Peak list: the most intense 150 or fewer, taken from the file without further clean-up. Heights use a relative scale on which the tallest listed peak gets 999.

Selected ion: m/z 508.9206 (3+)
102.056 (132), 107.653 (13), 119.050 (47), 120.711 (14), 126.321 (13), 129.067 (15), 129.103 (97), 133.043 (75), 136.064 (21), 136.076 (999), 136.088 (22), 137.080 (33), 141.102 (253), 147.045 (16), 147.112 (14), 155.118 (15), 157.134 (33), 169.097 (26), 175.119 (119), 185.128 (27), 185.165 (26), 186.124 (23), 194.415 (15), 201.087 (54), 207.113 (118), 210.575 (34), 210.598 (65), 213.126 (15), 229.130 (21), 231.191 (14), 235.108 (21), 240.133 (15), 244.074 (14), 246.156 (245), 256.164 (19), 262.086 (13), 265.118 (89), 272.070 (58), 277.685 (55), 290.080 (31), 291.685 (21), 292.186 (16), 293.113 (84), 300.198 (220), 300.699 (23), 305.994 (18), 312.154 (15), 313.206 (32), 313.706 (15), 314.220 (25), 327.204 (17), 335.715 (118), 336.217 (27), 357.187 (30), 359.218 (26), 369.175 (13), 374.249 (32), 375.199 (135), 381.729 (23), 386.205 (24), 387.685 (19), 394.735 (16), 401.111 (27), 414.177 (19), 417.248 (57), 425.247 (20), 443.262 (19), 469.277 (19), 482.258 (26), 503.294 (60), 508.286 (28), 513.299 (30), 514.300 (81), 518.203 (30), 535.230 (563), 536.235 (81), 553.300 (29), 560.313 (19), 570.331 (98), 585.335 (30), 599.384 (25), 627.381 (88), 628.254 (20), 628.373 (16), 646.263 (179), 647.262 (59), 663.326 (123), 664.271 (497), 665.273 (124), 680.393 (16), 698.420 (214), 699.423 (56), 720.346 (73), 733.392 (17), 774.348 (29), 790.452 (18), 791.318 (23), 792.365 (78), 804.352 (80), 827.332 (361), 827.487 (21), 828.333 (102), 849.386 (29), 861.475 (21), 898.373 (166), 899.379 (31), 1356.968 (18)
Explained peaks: E immonium = 102.056; C(cam) immonium = 133.043; Y immonium = 136.076; Y immonium M+1 = 137.080; internal AL-CO = 157.134; y1 = 175.119; internal AL = 185.128; b1 = 186.124; internal EA = 201.087; internal AY-CO = 207.113; y2-NH3 = 229.130; internal AY = 235.108; y2 = 246.156; internal ALA = 256.164; internal EC[Carbamidomethyl]-CO = 262.086; internal YE-CO = 265.118; internal EC[Carbamidomethyl]-H2O = 272.070; internal EC[Carbamidomethyl] = 290.080; internal YE = 293.113; b2 = 314.220; y3-H2O = 357.187; y3 = 375.199; b3-H2O = 425.247; b3 = 443.262; b4 = 514.300; y4-NH3 = 518.203; y4 = 535.230; y4 M+1 = 536.235; a5 = 599.384; b5 = 627.381; y5-H2O = 646.263; y5-H2O M+1 = 647.262; y5 = 664.271; y5 M+1 = 665.273; b6 = 698.420; b6 M+1 = 699.423; y6 = 827.332; y6 M+1 = 828.333; y7 = 898.373; y7 M+1 = 899.379
Proposed peptide: [Carbamidomethyl]-KKEALAYEC[Carbamidomethyl]EAR [weak, 50%]; or K[Carbamidomethyl]KEALAYEC[Carbamidomethyl]EAR [very weak, 30%]; or KK[Carbamidomethyl]EALAYEC[Carbamidomethyl]EAR [very weak, 5%]
Same sequence; the site is what is uncertain.
Protein's organism: Clostridioides difficile

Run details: The biological material was derived from Clostridioides difficile 630. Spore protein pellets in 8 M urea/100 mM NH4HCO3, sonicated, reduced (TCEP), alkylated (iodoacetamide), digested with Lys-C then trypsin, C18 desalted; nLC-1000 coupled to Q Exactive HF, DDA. Sample details: strain: 630; material: spores; extract: total spore proteins, urea 8 M. Enzymatic digestion was performed using trypsin. Instrument: Q Exactive HF; fragmentation: HCD.